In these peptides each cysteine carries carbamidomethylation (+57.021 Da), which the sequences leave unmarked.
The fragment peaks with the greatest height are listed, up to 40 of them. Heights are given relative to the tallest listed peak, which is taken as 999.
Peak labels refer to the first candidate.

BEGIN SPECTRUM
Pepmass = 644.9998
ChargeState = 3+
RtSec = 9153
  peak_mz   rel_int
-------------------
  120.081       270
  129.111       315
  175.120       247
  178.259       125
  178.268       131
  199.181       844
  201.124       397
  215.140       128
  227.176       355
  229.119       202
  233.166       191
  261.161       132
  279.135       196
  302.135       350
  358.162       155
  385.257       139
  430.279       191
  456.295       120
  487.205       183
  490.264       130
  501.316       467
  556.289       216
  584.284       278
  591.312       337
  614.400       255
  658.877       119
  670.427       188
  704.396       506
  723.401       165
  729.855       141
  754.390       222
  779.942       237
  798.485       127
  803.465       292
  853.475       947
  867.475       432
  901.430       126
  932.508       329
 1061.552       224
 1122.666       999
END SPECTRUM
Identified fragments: 175.120 [y_1]; 901.430 [y_7]; 729.855 [y_12²⁺]; 215.140 [b_2]; 120.081 [immonium F]
Call: LTFLTN[Deamidated]DLIQQAHDFR (outside chance)
Measured neutral mass: 1931.978 Da

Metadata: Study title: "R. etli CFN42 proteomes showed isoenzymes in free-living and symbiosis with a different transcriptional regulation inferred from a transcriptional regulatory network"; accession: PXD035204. Source organism: Rhizobium etli CFN 42. Experimental condition: strain: CFN42; material: free-living cells; setting: free-living culture; time: 6 h growth; medium: minimal medium with ammonium chloride and succinate. Protease used: trypsin. These are HCD spectra acquired on LTQ.